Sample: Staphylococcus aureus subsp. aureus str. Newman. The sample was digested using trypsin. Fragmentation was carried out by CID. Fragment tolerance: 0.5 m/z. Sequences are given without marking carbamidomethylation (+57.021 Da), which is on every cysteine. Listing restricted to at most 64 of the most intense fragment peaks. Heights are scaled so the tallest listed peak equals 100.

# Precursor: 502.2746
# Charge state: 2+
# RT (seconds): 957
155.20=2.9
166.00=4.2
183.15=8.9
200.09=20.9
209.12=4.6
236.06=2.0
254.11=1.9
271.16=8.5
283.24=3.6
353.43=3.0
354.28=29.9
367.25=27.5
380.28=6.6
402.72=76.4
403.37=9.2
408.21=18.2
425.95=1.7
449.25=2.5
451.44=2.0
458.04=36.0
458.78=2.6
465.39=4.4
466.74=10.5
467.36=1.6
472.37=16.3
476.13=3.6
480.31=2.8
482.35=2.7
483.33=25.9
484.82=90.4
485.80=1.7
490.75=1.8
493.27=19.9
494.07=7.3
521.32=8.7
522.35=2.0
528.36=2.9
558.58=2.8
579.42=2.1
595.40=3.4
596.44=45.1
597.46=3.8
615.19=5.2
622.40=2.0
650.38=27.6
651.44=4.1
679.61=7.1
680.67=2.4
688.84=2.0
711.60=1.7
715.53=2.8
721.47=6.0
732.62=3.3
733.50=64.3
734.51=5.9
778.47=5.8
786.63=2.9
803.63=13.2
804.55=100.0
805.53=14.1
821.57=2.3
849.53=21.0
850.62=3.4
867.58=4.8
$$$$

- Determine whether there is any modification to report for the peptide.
  Yes, record a heavy SILAC label on K10.

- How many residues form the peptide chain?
  10 residues in total.

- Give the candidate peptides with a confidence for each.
  AQAHIEAGAK(+8)
Est. probability: 99%
Close rivals: none

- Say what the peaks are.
  155.20 y1, 183.15 b2-NH3, 200.09 b2, 209.12 y2-NH3, 271.16 b3, 283.24 y3, 354.28 y4, 367.25 y7^2, 380.28 a4, 402.72 y8^2, 408.21 b4, 458.04 y9-H2O^2, 465.39 y5-H2O, 466.74 y9^2, 483.33 y5, 493.27 prec-H2O^2, 521.32 b5, 522.35 b5 13C, 579.42 y6-NH3, 596.44 y6, 597.46 y6 13C, 650.38 b6, 651.44 b6 13C, 715.53 y7-H2O, 721.47 b7, 733.50 y7, 734.51 y7 13C, 778.47 b8, 804.55 y8, 805.53 y8 13C, 849.53 b9, 850.62 b9 13C